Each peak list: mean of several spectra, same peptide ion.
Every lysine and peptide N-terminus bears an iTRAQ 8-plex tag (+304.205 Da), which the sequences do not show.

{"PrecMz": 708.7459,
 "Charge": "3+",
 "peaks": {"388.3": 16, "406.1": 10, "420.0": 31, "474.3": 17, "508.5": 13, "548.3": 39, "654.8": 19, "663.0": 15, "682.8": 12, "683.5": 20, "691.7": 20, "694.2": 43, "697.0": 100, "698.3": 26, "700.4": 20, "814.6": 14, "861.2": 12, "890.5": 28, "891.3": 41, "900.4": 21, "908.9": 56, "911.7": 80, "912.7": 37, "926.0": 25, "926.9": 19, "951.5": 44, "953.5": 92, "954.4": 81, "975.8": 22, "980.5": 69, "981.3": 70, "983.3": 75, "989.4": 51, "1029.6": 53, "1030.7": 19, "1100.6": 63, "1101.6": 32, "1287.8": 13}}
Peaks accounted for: 474.3 is y4 | 700.4 is y6 +II | 814.6 is y7 +N | 1029.6 is y10 +GTG | 1100.6 is y11 +A | 406.1 is b1 +T | 420.0 is b2^2 +K | 548.3 is b5^2 +GEA | 890.5 is b12^2 | 926.0 is b13^2 +A | 975.8 is b14^2 +V | 683.5 is y6-NH3 | 1030.7 is y10+i | 1101.6 is y11+i
Proposed peptide: TKGEAGTGNIIEAVR - 99%
Elemental formula: C77[13C]14H158N26[15N]2O29; Calculated mass: 2123.2160 Da; Bond coverage: 10 of 14; From protein: Pyridoxal 5'-phosphate synthase subunit PDX1.3 (PDX13, Q8L940); Location: 164-178; Organism: Arabidopsis thaliana

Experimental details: The sample material stems from Arabidopsis thaliana. Fragmentation mode: CID. Fragment masses are of low resolution, good to about 0.5 m/z.